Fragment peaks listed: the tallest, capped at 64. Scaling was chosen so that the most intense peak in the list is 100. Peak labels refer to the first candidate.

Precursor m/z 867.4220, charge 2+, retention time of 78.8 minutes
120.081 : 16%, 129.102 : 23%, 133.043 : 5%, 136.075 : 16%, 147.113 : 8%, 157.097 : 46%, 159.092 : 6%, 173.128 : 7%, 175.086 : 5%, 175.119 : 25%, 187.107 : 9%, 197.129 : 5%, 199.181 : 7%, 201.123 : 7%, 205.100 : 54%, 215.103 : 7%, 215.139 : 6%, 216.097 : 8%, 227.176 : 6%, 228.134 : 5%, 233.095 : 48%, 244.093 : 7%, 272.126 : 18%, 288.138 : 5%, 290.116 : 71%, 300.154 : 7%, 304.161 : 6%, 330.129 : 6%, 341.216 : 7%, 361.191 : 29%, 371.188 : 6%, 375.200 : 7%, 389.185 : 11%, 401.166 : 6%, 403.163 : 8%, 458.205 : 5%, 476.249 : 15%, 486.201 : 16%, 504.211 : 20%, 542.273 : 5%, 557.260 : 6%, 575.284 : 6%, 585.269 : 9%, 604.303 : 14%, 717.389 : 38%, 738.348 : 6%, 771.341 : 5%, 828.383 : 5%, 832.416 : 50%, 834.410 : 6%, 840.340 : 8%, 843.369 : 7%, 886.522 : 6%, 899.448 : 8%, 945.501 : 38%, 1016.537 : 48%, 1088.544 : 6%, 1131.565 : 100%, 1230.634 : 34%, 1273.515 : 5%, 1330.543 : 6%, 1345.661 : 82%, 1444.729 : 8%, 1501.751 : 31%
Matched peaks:
m/z 129.102: int. GV-CO
m/z 157.097: int. GV
m/z 175.119: y1
m/z 187.107: int. VD-CO
m/z 205.100: a2
m/z 215.103: int. VD
m/z 233.095: b2
m/z 272.126: int. GVD
m/z 288.138: int. MGV
m/z 290.116: b3
m/z 300.154: int. DAL
m/z 304.161: y2
m/z 330.129: int. DVD
m/z 361.191: a4
m/z 375.200: y3
m/z 389.185: b4
m/z 401.166: int. DVDA
m/z 403.163: int. MGVD
m/z 476.249: y4
m/z 486.201: b5-H2O
m/z 504.211: b5
m/z 585.269: b6-H2O
m/z 604.303: y5
m/z 717.389: y6
m/z 771.341: b8-H2O
m/z 832.416: y7
m/z 945.501: y8
m/z 1016.537: y9
m/z 1131.565: y10
m/z 1230.634: y11
m/z 1345.661: y12
m/z 1444.729: y13
m/z 1501.751: y14
Suggested sequence: TMGVDVDALDLQTAER - secure
Modified residues: none
Molecular formula: C71H120N20O28S
Theoretical neutral mass: 1732.8302 Da
Bonds covered: 14 of 15
Protein: Coiled-coil protein (GL50803_0011867, A8BC51)
Protein positions: 42-57
Organism: Giardia intestinalis
Observed mass: 1732.829 Da
Order not shown by the fragments: T1-M2

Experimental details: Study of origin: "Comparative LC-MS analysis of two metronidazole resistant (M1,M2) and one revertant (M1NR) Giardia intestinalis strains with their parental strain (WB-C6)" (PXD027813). Species sampled: Giardia lamblia ATCC 50803. Experimental condition: material: trophozoite cells; medium: TYI-S-33; strain: WB-C6; genotype: parental, metronidazole sensitive. The digest was prepared with trypsin. The measurements used Q Exactive Plus as the mass spectrometer and HCD for fragmentation.